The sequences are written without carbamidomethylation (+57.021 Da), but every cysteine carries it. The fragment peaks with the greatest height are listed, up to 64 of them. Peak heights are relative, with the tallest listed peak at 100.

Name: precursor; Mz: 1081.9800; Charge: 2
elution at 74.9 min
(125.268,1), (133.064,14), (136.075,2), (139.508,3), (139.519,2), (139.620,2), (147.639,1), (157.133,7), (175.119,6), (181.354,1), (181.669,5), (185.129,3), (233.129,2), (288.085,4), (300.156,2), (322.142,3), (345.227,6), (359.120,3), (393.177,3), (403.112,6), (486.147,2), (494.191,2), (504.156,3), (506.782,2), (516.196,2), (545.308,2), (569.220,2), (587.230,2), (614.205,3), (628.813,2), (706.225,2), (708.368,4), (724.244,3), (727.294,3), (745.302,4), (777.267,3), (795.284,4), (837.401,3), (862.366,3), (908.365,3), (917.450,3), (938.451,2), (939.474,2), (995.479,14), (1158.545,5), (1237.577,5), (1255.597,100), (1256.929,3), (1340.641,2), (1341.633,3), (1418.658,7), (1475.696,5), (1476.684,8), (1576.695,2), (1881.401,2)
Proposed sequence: AIDDGDTGYPYGTEYAEAVR - almost certain
Molecular formula: C94H135N23O36
Calculated mass: 2161.9440 Da
Error: +0.7 ppm
Backbone bonds with an ion: 13 of 19
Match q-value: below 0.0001
Protein: Putative cystathionine beta-lyase (Rv2294, P9WQ83)
Location: 53-72
Observed mass: 2161.945 Da
Residues the ladder does not order: A1-I2, D4-D6, T13-E14, A16-E17, A18-V19
Matched peaks:
- 136.075: immonium Y
- 157.133: a2+
- 175.119: y1+
- 185.129: b2+
- 288.085: int. DDG
- 300.156: b3+
- 322.142: int. TGY
- 345.227: y3+
- 403.112: int. DDGD
- 545.308: y5+
- 569.220: b6-H2O+
- 587.230: b6+
- 708.368: y6+
- 727.294: b8-H2O+
- 745.302: b8+
- 908.365: b9+
- 938.451: y8+
- 995.479: y9+
- 1158.545: y10+
- 1237.577: y11-H2O+
- 1255.597: y11+
- 1418.658: y12+
- 1475.696: y13+

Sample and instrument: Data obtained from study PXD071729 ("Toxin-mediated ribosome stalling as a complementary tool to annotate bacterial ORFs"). The sample was taken from Mycobacterium tuberculosis H37Rv. Peptides were produced with trypsin as the protease. Data were collected on Orbitrap Eclipse.